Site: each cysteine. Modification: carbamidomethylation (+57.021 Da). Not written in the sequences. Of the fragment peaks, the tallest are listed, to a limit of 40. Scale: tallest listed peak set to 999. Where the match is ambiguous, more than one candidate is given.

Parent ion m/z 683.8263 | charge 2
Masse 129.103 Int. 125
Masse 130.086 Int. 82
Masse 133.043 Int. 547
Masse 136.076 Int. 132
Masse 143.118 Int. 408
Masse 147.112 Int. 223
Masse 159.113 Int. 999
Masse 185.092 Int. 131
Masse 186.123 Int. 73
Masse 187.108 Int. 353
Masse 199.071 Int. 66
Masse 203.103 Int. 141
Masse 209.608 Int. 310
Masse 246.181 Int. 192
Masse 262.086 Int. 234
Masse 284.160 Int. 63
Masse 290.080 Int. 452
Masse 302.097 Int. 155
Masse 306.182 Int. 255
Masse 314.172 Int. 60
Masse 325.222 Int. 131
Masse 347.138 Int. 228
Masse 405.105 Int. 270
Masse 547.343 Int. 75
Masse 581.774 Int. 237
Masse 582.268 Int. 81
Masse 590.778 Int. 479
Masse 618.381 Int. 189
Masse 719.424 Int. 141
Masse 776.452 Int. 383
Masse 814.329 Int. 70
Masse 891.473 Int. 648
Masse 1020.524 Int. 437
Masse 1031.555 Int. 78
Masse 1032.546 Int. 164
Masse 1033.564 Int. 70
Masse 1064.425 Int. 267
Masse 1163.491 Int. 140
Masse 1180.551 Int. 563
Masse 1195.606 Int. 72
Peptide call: SVCEDGTASTIVK
Match confidence: 99%
Alternatives: -
Mods: only the fixed ones; Matched intensity: 73%; Backbone bonds with an ion: 9 of 12; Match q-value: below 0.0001; Protein: Lactate dehydrogenase (BSQ49_06755, A0A3S6QQF8); Position in protein: 317-329; Order not shown by the fragments: S1-V2, S9-I11
Fragment ions:
159.113 a2
891.473 y9
1180.551 y11
133.043 immonium C(cam)
590.778 y11++
290.080 int(CE)
1020.524 y10
776.452 y8
187.108 b2
405.105 int(CED)
581.774 y11-H2O++
262.086 int(CE-CO)
347.138 b3
147.112 y1
246.181 y2
618.381 y6
302.097 int(EDG)
719.424 y7
129.103 y1-H2O
130.086 y1-NH3
582.268 y11-NH3++
547.343 y5

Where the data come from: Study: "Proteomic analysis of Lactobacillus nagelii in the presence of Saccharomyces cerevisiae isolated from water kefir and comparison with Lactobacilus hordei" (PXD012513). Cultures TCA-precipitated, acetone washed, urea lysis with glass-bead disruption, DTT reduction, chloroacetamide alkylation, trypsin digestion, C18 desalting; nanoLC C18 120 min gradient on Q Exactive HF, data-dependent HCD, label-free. The sample: organism: Liquorilactobacillus hordei; strain: TMW 1.1822; material: whole culture cells; treatment: none (single culture); time: 10 hour; medium: water kefir medium. Digested with trypsin. The measurements used Q Exactive HF as the mass spectrometer and HCD for fragmentation.